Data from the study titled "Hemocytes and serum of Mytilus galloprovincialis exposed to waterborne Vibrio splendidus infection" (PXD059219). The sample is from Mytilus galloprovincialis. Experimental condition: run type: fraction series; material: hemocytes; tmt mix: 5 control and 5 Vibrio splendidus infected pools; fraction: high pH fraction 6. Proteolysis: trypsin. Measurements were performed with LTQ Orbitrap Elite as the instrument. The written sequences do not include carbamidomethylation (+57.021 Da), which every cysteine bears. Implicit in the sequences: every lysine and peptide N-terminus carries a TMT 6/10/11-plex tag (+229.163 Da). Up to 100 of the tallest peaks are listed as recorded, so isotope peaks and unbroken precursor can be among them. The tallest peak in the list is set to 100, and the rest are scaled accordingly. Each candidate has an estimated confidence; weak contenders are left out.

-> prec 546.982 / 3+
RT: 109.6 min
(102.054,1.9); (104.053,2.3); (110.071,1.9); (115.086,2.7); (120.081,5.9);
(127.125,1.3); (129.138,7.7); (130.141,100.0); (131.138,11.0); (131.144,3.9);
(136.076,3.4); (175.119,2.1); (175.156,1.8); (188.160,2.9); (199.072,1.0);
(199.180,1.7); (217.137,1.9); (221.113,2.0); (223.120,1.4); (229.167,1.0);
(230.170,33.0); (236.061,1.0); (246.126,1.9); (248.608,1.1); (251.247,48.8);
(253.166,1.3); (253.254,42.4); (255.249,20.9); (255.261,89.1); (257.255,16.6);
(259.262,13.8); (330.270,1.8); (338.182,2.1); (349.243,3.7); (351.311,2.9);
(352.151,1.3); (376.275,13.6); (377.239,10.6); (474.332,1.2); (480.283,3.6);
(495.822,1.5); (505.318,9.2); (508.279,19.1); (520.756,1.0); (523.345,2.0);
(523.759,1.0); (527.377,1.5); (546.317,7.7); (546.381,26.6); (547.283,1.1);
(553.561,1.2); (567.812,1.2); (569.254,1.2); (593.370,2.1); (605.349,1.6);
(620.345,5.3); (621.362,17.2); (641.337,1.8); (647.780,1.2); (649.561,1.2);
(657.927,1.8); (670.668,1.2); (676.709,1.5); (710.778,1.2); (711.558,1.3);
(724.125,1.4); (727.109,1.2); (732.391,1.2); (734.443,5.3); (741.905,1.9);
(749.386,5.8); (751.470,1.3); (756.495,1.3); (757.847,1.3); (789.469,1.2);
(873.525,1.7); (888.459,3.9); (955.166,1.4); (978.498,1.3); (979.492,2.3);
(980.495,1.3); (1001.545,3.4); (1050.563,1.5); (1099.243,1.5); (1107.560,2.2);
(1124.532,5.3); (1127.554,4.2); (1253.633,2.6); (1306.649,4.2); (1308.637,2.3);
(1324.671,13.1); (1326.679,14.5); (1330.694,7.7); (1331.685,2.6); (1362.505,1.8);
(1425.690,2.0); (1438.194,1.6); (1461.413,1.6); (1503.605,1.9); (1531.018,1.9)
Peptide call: FMILREDEK, 0.99
Molecular formula: C68[13C]8H125N15[15N]2O20S; Calculated mass: 1637.9217 Da; Backbone bonds with an ion: 8 of 8; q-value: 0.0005; Protein: Uncharacterized protein (MGAL_10B009236, A0A8B6CCQ9); Residues: 59-67; Order not shown by the fragments: none
What each peak is:
102.054 imm(E)
104.053 imm(M)
120.081 imm(F)
127.125 tag reporter
129.138 tag reporter
130.141 tag reporter
131.138 tag reporter
131.144 tag reporter
230.170 tag ion
253.166 y2²⁺
349.243 a1
376.275 y1
377.239 b1
480.283 a2
505.318 y2
508.279 b2
567.812 b7²⁺
593.370 a3
620.345 y3
621.362 b3
734.443 b4
749.386 y4
873.525 b5-NH3
888.459 y5-NH3
1001.545 y6-NH3